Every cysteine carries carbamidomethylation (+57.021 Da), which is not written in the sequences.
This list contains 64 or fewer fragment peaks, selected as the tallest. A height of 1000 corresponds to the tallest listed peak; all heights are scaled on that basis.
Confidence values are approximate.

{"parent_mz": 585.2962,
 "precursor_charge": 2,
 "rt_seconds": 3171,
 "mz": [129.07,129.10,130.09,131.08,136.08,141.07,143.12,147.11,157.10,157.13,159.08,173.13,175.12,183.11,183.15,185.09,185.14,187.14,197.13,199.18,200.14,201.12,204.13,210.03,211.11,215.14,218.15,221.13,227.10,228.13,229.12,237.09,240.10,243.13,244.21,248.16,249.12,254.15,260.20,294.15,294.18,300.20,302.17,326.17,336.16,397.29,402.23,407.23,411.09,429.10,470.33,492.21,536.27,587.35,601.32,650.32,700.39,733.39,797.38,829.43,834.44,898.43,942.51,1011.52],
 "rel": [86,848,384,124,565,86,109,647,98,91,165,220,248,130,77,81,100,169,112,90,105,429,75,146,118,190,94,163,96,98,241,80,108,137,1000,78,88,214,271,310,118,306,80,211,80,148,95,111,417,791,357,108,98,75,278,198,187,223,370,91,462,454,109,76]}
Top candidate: ASITFNEIM[Oxidation]K (prob. 0.99)
Modified residues: oxidation on M9 | Formula: C51H84N12O17S | Calculated monoisotopic mass: 1168.5798 Da | Mass error: -1.7 ppm | Explained intensity: 36% | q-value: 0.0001 | Organism: Entamoeba histolytica | Measured neutral mass: 1168.578 Da
Peak annotations:
| m/z | ion |
|---|---|
| 147.11 | y1 |
| 294.15 | y2 |
| 407.23 | y3 |
| 536.27 | y4 |
| 650.32 | y5 |
| 797.38 | y6 |
| 898.43 | y7 |
| 1011.52 | y8 |
| 159.08 | b2 |
| 129.10 | y1-18 |
| 130.09 | y1-17 |
| 733.39 | y6-64 |
| 834.44 | y7-64 |
| 141.07 | b2-18 |
| 254.15 | b3-18 |
| 131.08 | a2 |
| 302.17 | internal SIT |
| 492.21 | internal TFNE |

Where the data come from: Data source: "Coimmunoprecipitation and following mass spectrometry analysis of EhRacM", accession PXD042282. The sample originates from Entamoeba histolytica HM-1:IMSS. Sample details: strain: HM-1:IMSS; material: trophozoites; genotype: HA-EhRacM overexpression; treatment: DSP crosslinking; medium: BIS medium; extract: anti-HA co-immunoprecipitation eluate. enzyme=trypsin. These spectra were measured on Orbitrap Fusion Lumos.